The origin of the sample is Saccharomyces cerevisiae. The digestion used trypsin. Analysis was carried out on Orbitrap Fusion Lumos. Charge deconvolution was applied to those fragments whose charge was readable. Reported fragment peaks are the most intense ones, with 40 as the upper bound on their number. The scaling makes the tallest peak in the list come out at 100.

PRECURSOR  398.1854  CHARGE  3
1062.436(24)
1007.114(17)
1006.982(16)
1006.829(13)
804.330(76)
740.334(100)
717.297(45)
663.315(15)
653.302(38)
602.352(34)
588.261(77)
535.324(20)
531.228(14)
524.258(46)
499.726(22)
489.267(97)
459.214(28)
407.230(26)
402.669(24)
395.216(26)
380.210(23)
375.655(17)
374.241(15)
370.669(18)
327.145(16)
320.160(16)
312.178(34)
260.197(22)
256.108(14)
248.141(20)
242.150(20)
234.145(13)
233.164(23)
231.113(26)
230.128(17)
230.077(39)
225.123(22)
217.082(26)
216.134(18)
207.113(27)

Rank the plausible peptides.
LQFSEEM(ox)HR
Estimated probability: 99%
Next best: none

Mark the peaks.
[(312.178, "y2"), (459.214, "y3"), (588.261, "y4"), (717.297, "y5"), (804.330, "y6"), (402.669, "y6++"), (242.150, "b2"), (395.216, "y3-CH4SO"), (524.258, "y4-CH4SO"), (653.302, "y5-CH4SO"), (740.334, "y6-CH4SO"), (370.669, "y6-CH4SO++"), (1062.436, "y8-NH3"), (531.228, "y8-H2O++"), (225.123, "b2-NH3")]